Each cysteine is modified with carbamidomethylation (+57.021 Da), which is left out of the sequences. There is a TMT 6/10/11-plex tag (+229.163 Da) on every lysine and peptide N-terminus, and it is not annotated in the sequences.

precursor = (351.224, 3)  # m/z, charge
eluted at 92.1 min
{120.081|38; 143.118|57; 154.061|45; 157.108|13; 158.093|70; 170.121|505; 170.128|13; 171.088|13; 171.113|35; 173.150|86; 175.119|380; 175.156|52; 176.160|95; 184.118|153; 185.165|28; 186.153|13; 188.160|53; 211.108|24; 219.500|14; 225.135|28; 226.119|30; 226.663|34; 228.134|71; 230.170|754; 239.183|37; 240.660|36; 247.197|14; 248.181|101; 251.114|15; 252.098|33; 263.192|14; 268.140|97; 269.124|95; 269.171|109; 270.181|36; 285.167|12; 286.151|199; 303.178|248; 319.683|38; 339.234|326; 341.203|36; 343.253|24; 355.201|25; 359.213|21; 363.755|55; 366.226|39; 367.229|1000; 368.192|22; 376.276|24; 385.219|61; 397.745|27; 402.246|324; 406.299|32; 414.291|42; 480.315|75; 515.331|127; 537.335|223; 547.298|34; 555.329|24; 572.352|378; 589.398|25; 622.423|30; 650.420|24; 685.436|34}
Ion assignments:
mz,ion
175.12,y1
303.18,y2
402.25,y3
515.33,y4
572.35,y5
685.44,y6
367.23,b1
184.12,b1²⁺
480.32,b2
240.66,b2²⁺
537.34,b3
269.17,b3²⁺
650.42,b4
157.11,y1-H2O
158.09,y1-NH3
285.17,y2-H2O
286.15,y2-NH3
385.22,y3-NH3
555.33,y5-NH3
339.23,a1
622.42,a4
143.12,internal LG-CO
171.11,internal LG
228.13,internal VQ
270.18,internal GLV
230.17,cleaved tag
Assignment: HLGLVQR (almost certain)
PTMs: only the fixed ones
Elemental formula: C44[13C]4H83N14[15N]O11
Monoisotopic mass: 1050.6501 Da
Matched intensity: 71%
Cleavages seen: 6 of 6
Protein: 2-5A-dependent ribonuclease (RNASEL, Q05823)
Species: Homo sapiens

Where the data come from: Sample origin: Homo sapiens. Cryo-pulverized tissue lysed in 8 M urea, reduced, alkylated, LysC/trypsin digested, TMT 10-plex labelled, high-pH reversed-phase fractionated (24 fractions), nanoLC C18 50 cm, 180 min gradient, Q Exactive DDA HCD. Experimental condition: material: lung tissue; clinical group: never-smoker lung adenocarcinoma without EGFR or ALK alteration; extract: tryptic peptides, high-pH reversed-phase fraction, global proteome; fraction: 8. Proteins were subjected to digestion with trypsin. MS2 spectra: HCD, acquired on Q Exactive.